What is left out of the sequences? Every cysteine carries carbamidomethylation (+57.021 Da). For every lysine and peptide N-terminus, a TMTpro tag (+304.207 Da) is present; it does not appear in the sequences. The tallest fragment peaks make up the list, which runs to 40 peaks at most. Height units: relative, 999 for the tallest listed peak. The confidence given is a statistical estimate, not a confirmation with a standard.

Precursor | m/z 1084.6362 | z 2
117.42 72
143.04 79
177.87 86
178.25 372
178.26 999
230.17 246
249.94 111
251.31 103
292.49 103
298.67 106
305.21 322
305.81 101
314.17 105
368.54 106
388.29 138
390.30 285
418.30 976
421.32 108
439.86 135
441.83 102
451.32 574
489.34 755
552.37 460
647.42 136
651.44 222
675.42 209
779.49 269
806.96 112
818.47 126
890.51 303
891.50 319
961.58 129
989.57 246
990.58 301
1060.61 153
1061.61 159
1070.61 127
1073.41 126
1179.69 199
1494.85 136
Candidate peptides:
- LAWTNVATEVQVTK: 99%
Molecular formula: C86[13C]14H164N20[15N]4O28
Monoisotopic mass: 2167.2498 Da
Precursor error: +3.7 ppm
Matched intensity: 62%
Backbone bonds with an ion: 10 of 13
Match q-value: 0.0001
Species: Mus musculus
Order taken from the database: T4-N5, T8-V10
Annotation: 305.21 = intact tag; 390.30 = a1; 418.30 = b1; 451.32 = y1; 489.34 = b2; 552.37 = y2; 647.42 = a3; 651.44 = y3; 675.42 = b3; 779.49 = y4; 890.51 = b5; 891.50 = b5 M+1; 961.58 = a6; 989.57 = b6; 990.58 = y6-NH3; 1060.61 = b7; 1061.61 = b7 M+1; 1179.69 = y8

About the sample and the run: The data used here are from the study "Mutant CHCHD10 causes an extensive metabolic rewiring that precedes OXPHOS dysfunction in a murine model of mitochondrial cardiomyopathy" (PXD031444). The analysed material came from Mus musculus. Sample details: material: heart. The proteins underwent trypsin digestion. Precursors were fragmented using HCD; instrument: Orbitrap Fusion Lumos.